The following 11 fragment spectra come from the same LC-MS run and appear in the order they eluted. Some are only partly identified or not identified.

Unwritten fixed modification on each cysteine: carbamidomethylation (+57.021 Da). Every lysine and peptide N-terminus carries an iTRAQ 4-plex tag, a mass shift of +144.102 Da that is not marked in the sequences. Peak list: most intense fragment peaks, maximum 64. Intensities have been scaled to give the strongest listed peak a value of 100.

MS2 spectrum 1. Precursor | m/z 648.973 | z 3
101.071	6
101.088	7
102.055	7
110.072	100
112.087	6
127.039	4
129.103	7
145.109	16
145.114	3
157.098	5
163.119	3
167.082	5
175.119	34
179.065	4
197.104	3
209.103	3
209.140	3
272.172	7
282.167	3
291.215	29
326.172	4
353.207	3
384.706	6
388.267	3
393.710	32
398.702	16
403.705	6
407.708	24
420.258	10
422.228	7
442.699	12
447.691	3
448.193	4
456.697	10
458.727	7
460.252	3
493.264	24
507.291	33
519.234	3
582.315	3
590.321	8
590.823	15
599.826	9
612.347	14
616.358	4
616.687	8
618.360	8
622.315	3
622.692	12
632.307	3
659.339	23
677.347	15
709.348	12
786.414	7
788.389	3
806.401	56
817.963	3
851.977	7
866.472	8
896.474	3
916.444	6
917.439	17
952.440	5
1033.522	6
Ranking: {"HAS[+79.9663]APSHVQPSDSEK": "90%", "HASAPS[+79.9663]HVQPSDSEK": "10%"}
The peaks do not settle the modification site.
Assigned peaks (best match): imm(H) (110.072); y6 (806.401); y3 (507.291); y1 (291.215); b4-H3PO4 (493.264); b7-H3PO4++ (407.708); y7-NH3 (917.439); intact tag (145.109); b6-H3PO4 (677.347); y5 (709.348); y2 (420.258); b7++ (456.697); b5-H3PO4 (590.321); b3-H3PO4 (422.228); imm(E) (102.055); y7-H2O++ (458.727); imm(Q) (101.071); y7-H2O (916.444); y6++ (403.705); y8 (1033.522); b2 (353.207); y6-H2O (788.389); y4 (622.315); b7-H2O++ (447.691); b1 (282.167)

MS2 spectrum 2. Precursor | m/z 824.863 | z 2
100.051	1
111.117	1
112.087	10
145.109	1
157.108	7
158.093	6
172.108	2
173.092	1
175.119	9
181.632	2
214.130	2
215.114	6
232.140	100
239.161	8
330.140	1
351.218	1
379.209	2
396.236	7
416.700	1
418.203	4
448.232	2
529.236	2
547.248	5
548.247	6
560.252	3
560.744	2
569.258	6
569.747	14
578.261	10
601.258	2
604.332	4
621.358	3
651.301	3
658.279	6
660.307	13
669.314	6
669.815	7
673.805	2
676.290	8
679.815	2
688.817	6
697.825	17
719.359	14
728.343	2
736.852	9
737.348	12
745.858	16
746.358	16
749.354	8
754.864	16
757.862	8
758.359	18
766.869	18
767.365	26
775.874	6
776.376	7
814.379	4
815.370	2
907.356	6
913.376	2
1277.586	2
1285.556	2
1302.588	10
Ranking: {"S[+79.9663]FSRDREEADGR": "55%", "SFS[+79.9663]RDREEADGR": "45%"}
The peaks do not settle the modification site.
Assigned peaks (best match): y2 (232.140); b5-H3PO4 (719.359); b10-H3PO4++ (660.307); imm(R-NH3) (112.087); y1 (175.119); y6 (676.290); p-H3PO4++ iso1 (776.376); y11++ iso1 (669.815); y1-H2O (157.108); b11-H3PO4++ (688.817); y2-NH3 (215.114); p-H3PO4++ (775.874); y1-NH3 (158.093); y11++ (669.314); y6-H2O (658.279); y5 (547.248); y7-H2O (814.379); y4 (418.203); b4-H3PO4 (604.332); y5-H2O (529.236); y2-H2O (214.130); b3-H3PO4 (448.232); y7-NH3 (815.370); y3-NH3 (330.140); y7++ (416.700); intact tag (145.109)

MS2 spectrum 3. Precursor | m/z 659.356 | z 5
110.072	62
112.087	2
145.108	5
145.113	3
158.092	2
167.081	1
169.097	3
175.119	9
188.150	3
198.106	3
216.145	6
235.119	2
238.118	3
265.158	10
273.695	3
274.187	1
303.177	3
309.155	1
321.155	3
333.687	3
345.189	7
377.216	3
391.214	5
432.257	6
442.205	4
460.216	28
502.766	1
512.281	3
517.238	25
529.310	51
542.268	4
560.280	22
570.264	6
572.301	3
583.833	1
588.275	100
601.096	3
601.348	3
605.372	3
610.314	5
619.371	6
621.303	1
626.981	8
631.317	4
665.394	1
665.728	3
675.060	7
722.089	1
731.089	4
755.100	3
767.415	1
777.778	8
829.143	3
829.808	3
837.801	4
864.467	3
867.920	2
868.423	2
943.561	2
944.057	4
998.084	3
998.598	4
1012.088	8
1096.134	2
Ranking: {"RGHSAQIAKPIRPGQHPAAS[+79.9663]PTHPGTVR": "90%"}
Assigned peaks: imm(H) (110.072); y5 (529.310); y5++ (265.158); y1 (175.119); b16++ (1012.088); b16+++ (675.060); y4 (432.257); b9++ (619.371); b6++ (391.214); intact tag (145.108); b15++ iso1 (944.057); b18+++ (731.089); y6++ (333.687); y8 (864.467); y5-NH3 (512.281); y1-NH3 (158.092); b18++ (1096.134); b15++ (943.561); imm(R-NH3) (112.087); y2 (274.187); y10-H3PO4++ (502.766); y7 (767.415)

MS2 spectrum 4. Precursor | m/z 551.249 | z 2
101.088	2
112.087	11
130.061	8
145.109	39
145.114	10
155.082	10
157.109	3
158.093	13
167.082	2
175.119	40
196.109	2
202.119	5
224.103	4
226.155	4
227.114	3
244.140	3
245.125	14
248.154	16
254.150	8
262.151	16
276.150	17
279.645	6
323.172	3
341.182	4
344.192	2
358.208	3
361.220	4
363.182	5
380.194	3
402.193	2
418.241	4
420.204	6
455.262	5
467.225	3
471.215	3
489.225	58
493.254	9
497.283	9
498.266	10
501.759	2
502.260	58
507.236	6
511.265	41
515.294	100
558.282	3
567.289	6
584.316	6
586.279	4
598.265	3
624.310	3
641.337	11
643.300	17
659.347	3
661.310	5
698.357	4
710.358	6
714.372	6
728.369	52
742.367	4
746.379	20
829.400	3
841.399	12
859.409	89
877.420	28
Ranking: {"MSGS[+79.9663]PGVSR": "99%"}
Assigned peaks: y5 (515.294); b4-H3PO4 (489.225); p-H3PO4++ (502.260); y8-H3PO4 (728.369); y1 (175.119); intact tag (145.109); b1 (276.150); b6-H3PO4 (643.300); a1 (248.154); y2 (262.151); y2-NH3 (245.125); y1-NH3 (158.093); imm(R-NH3) (112.087); y7-H3PO4 (641.337); y5-NH3 (498.266); int PG (155.082); y5-H2O (497.283); int PGV (254.150); b3 (420.204); y6-H3PO4 (584.316); b2 (363.182); b7-H3PO4 (742.367); y4 (418.241); y3 (361.220); int PGVS (341.182); b5-H3PO4 (586.279); y2-H2O (244.140); y1-H2O (157.109); b8-H3PO4 (829.400); y3-NH3 (344.192); b3-H2O (402.193)

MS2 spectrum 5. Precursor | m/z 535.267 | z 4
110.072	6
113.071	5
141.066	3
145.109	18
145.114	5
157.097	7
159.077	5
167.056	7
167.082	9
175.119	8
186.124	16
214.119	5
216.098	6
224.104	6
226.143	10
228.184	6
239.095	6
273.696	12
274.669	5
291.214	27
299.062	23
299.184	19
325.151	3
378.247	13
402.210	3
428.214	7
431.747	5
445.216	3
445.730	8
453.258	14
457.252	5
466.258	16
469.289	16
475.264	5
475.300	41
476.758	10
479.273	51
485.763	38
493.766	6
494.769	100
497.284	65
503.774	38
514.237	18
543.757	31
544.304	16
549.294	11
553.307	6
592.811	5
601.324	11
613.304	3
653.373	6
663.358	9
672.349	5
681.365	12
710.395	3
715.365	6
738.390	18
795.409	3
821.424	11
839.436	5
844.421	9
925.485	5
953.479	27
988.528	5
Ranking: {"PGPTPSGTNVGSSGRS[+79.9663]PSK": "55%", "PGPTPSGTNVGS[+79.9663]SGRSPSK": "40%"}
The peaks do not settle the modification site.
Assigned peaks (best match): y9-H3PO4++ (494.769); b4 (497.284); b4-H2O (479.273); y3 (475.300); y9++ (543.757); b9 (953.479); y1 (291.214); b2 (299.184); b7 (738.390); intact tag (145.109); y10-H3PO4++ (544.304); int NV-CO (186.124); a4 (469.289); y8-H3PO4++ (466.258); y2 (378.247); b6 (681.365); b8-H2O (821.424); y11-H3PO4++ (601.324); b6-H2O (663.358); int VG (157.097); y6++ (428.214); int TN (216.098); a6 (653.373); y9-H3PO4 (988.528); b8 (839.436); int NV (214.119); a9 (925.485); int GT (159.077); int GT-H2O (141.066); a7 (710.395)

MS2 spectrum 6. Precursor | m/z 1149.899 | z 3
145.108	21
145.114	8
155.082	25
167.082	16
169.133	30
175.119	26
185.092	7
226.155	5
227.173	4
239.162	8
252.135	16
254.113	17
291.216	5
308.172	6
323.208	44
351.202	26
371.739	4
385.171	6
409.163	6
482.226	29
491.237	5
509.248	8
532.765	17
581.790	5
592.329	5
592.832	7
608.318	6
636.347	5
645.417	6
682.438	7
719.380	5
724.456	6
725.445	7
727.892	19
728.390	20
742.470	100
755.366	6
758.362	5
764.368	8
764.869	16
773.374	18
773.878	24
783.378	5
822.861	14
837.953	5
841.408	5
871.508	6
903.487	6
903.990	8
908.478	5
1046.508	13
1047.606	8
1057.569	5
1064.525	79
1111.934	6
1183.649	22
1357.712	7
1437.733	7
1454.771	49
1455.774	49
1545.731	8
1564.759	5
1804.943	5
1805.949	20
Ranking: {"YGGSVGSRSS[+79.9663]PPATDPGPVPSSPSQEPPTKR": "80%", "YGGSVGSRS[+79.9663]SPPATDPGPVPSSPSQEPPTKR": "10%", "other": "10%"}
The peaks do not settle the modification site.
Assigned peaks (best match): y5 (742.470); b10-H3PO4 (1064.525); y12 iso1 (1455.774); y12 (1454.771); y4++ (323.208); int PPATD (482.226); int PGPV (351.202); y1 (175.119); int PG (155.082); b15-H3PO4++ iso1 (773.878); y9 (1183.649); intact tag (145.108); y12++ iso1 (728.390); y12++ (727.892); b15-H3PO4++ (773.374); b10-H3PO4++ (532.765); int PGP (252.135); int PS-H2O (167.082); b15-H3PO4 (1545.731); b4 (509.248); y9++ iso1 (592.832); y5-NH3 (725.445); int PS (185.092); y11 (1357.712); y12-NH3 (1437.733); b5 (608.318); y6 (871.508); y5-H2O (724.456); int PATD (385.171); y4 (645.417); b1 (308.172); y16 (1804.943); b8 (908.478); y9++ (592.329); y12-NH3++ (719.380); b4-H2O (491.237); y5++ (371.739)

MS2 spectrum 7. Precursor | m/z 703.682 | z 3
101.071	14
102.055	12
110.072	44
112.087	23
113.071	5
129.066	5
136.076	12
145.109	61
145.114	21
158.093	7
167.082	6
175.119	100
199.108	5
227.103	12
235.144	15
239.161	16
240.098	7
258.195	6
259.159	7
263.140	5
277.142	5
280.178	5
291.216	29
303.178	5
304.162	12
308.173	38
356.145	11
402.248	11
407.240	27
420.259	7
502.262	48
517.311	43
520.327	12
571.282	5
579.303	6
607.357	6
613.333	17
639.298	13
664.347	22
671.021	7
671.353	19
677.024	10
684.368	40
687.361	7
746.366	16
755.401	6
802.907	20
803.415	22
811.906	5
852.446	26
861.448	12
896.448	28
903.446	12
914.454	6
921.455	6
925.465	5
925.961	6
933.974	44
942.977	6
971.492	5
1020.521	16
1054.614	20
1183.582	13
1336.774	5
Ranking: {"YVLSSQHRPDIS[+79.9663]PTER": "99%"}
Assigned peaks: y1 (175.119); intact tag (145.109); y4 (502.262); imm(H) (110.072); y6-H3PO4 (684.368); b1 (308.173); y8-H3PO4 (896.448); b2 (407.240); y15-H3PO4++ (852.446); imm(R-NH3) (112.087); b10++ (664.347); y14-H3PO4++ iso1 (803.415); y14-H3PO4++ (802.907); y13-H3PO4++ (746.366); imm(Q) (101.071); b3 (520.327); y2 (304.162); imm(Y) (136.076); b14++ (903.446); imm(E) (102.055); p-H3PO4+++ (671.021); y1-NH3 (158.093); b12-H3PO4++ (755.401); b4 (607.357); int PT (199.108); a1 (280.178); y5-H3PO4 (571.282)

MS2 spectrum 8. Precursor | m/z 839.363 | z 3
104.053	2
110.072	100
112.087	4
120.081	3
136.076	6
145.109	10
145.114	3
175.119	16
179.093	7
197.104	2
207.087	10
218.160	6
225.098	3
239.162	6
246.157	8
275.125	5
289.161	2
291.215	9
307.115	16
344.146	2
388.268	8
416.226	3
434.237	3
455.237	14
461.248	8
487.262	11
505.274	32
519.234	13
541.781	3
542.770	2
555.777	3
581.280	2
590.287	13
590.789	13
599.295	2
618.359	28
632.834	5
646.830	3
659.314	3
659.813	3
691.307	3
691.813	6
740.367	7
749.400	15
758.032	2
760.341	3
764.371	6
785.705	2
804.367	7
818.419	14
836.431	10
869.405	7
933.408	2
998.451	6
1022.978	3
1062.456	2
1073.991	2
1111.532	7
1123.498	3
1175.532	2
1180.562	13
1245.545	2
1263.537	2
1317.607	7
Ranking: {"TSTAIMSHHS[+79.9663]LEEGLDM[+15.9949]M[+15.9949]NR": "98%"}
Assigned peaks: imm(H) (110.072); b4 (505.274); b5 (618.359); y1 (175.119); b6 (749.400); b7-H2O (818.419); y4-CH4SO (519.234); b10-H3PO4++ (590.287); b10-H3PO4++ iso1 (590.789); b4-H2O (487.262); b7 (836.431); int SH-H2O (207.087); intact tag (145.109); b1 (246.157); y7-CH4SO (804.367); a1 (218.160); int HH (275.125); imm(R-NH3) (112.087); int SH (225.098); b3-H2O (416.226); b11-H3PO4++ (646.830); b12++ (760.341); b9++ (555.777); b3 (434.237); y2 (289.161); y9-CH4SO (1062.456); int SH-CO (197.104); y10-CH4SO (1175.532); imm(M) (104.053); y8-CH4SO (933.408)

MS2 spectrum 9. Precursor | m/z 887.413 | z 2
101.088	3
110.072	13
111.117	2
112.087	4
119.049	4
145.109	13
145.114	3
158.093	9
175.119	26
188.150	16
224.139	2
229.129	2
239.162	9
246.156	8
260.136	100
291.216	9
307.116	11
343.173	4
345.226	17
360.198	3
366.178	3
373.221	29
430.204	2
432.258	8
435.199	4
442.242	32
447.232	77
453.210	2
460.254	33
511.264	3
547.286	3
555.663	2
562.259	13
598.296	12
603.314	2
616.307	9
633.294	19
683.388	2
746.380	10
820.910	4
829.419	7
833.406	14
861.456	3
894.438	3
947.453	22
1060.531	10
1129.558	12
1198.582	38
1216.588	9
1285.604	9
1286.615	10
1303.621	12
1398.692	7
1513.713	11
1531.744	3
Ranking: {"DISSS[+79.9663]LNSLADSNAR": "98%"}
Assigned peaks: b1 (260.136); y4 (447.232); b3 (460.254); b3-H2O (442.242); b2 (373.221); y1 (175.119); y9 (947.453); y6 (633.294); a2 (345.226); y8 (833.406); y5 (562.259); intact tag (145.109); y11-H3PO4 (1129.558); y13-H3PO4 (1303.621); y7 (746.380); y10 (1060.531); y12-H3PO4 (1216.588); y1-NH3 (158.093); b5-H3PO4 (616.307); a3 (432.258); y2 (246.156); y3-NH3 (343.173); imm(R-NH3) (112.087); b4 (547.286); y3 (360.198); y4-NH3 (430.204); y2-NH3 (229.129)

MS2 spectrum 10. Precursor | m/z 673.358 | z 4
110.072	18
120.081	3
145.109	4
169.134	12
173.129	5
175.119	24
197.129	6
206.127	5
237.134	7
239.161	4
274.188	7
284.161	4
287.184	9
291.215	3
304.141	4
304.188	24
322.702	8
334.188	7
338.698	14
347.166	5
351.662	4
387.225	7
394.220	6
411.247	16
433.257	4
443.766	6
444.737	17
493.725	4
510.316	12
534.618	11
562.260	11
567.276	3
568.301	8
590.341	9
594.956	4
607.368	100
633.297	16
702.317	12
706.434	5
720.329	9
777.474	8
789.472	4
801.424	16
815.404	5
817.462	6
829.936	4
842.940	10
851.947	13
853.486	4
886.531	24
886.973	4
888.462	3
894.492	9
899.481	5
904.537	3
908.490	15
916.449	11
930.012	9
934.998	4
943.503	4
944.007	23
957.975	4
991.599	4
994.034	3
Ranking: {"S[+79.9663]KSAEDLLERSDTLAVPVHVR": "60%", "SKS[+79.9663]AEDLLERSDTLAVPVHVR": "40%"}
The peaks do not settle the modification site.
Assigned peaks (best match): y5 (607.368); y5++ (304.188); y1 (175.119); b15-H3PO4++ (944.007); imm(H) (110.072); b6-H3PO4++ (444.737); y3 (411.247); b12-H3PO4++ (801.424); b14-H3PO4++ (908.490); b13-H3PO4++ (851.947); int VP-CO (169.134); y4 (510.316); b3-H3PO4++ (287.184); y5-NH3 (590.341); y7 (777.474); b4-H3PO4++ (322.702); int PVH (334.188); int VH (237.134); b5-H3PO4++ (387.225); y2 (274.188); y3-NH3 (394.220); int VP (197.129); y6 (706.434); y3++ (206.127); y9 (991.599); b6++ (493.725); int VPVH (433.257); intact tag (145.109); b12+++ (567.276); b6-H3PO4 (888.462)

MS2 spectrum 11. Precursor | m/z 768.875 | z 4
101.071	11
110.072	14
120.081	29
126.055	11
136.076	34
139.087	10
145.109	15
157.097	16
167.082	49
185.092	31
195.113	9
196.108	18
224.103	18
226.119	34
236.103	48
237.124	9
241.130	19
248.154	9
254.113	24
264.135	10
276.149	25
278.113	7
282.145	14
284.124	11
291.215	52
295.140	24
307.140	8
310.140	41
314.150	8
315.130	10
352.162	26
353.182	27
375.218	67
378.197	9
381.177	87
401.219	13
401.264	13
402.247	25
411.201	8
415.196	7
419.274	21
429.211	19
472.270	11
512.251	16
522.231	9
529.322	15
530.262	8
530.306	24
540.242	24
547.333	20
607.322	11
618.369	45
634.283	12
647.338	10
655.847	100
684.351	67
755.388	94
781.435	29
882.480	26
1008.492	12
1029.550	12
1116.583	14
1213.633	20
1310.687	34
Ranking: {"MVPPDAPS[+79.9663]SVSTGSPQPPSFTYAQQK": "35%", "MVPPDAPSSVSTGS[+79.9663]PQPPSFTYAQQK": "30%", "MVPPDAPSS[+79.9663]VSTGSPQPPSFTYAQQK": "20%", "MVPPDAPSSVS[+79.9663]TGSPQPPSFTYAQQK": "10%"}
The peaks do not settle the modification site.
Assigned peaks (best match): y10++ (655.847); b6 (755.388); int PPDA (381.177); b5 (684.351); b2 (375.218); y1 (291.215); int SP-H2O (167.082); y4 (618.369); int PPD (310.140); int PQ (226.119); y10 (1310.687); imm(Y) (136.076); int SP (185.092); imm(F) (120.081); y5 (781.435); y6 (882.480); y2-NH3 (402.247); b1 (276.149); y3-NH3 (530.306); y2 (419.274); y3 (547.333); y9 (1213.633); int PPSF (429.211); int SP-CO (157.097); y3-H2O (529.322); intact tag (145.109); y8 (1116.583); int PPS (282.145); y2-H2O (401.264); b9-H3PO4 (1008.492); y7 (1029.550); y9++ (607.322); b3 (472.270); imm(Q) (101.071); int PDA (284.124); y10-NH3++ (647.338); int PPS-H2O (264.135); int PP (195.113); a1 (248.154); int PPSFT (530.262)

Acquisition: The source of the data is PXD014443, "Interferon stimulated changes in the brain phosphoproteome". Taxon: Mus musculus. Sample details: material: primary astrocytes; extract: singly phosphorylated peptides; fraction: 2. Protease used: trypsin. MS instrument: Q Exactive.